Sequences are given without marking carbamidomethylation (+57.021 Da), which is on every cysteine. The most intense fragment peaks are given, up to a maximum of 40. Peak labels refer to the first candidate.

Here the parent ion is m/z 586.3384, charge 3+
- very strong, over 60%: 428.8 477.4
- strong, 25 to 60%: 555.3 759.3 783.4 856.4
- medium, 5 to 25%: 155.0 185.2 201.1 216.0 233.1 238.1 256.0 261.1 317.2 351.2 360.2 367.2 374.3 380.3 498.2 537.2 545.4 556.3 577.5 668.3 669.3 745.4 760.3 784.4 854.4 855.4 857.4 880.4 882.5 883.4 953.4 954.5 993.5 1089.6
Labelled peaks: 155.0 (y1), 256.0 (y2), 498.2 (y5), 555.3 (y6), 668.3 (y7), 783.4 (y8), 882.5 (y9), 1089.6 (b9), 545.4 (b9 2+), 367.2 (y3-NH3), 537.2 (y6-H2O), 993.5 (y10-NH3), 374.3 (b3 or b6 2+), 556.3 (y6 M+1), 669.3 (y7 M+1), 784.4 (y8 M+1), 883.4 (y9 M+1)
ID: K[Label:13C(6)15N(2)]TK[Label:13C(6)15N(2)]PYIQVDIGGGQTK[Label:13C(6)15N(2)]
Chance of being right: 0.99
Competing matches: none found
Modified residues: a heavy SILAC label on K1, a heavy SILAC label on K3 and a heavy SILAC label on K16; Chemical formula: C59[13C]18H129N15[15N]6O24; Monoisotopic mass: 1755.9945 Da; Mass error: -0.7 ppm; Matched intensity: 35%; Source protein: Endoplasmic reticulum chaperone BiP (HSPA5, P11021); Species: Homo sapiens; Precursor neutral mass: 1755.993 Da

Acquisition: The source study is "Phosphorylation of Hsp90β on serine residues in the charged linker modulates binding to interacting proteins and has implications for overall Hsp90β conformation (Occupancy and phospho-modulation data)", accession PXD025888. Sample species: Homo sapiens. Which instrument? Orbitrap Fusion. The fragment scans are low resolution (about ±0.5 m/z).